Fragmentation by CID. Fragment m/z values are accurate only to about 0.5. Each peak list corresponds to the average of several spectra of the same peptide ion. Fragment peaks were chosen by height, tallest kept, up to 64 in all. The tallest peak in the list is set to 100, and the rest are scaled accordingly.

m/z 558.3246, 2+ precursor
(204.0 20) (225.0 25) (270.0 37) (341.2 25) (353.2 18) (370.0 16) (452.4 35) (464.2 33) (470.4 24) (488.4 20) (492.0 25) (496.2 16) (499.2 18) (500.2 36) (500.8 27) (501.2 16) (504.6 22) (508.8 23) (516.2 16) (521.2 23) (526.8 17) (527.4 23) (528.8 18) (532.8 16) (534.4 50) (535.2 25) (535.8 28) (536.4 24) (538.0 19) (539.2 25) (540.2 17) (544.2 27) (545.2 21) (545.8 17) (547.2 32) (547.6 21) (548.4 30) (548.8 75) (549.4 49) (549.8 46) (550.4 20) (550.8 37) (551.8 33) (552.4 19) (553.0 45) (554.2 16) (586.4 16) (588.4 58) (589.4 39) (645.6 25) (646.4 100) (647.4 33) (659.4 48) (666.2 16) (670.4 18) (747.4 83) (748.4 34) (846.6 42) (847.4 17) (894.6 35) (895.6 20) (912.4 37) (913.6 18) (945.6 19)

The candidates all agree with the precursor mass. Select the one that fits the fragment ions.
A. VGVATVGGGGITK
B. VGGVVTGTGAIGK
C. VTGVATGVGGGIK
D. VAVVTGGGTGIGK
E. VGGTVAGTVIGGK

VAVVTGGGTGIGK, labeled D. Ion matches (b and y): 4 for A, 4 for B, 3 for C, 12 for D and 3 for E.

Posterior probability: 0.99
Identified fragments:
646.4 → y8
747.4 → y9
549.4 → prec-18(2+)
846.6 → y10
589.4 → y7
912.4 → b11
270.0 → b3
452.4 → b5-18
748.4 → y9+i
647.4 → y8+i
341.2 → a4
470.4 → b5
527.4 → b6
508.8 → y12(2+)
204.0 → y2
945.6 → y11
913.6 → b11+i
847.4 → y10+i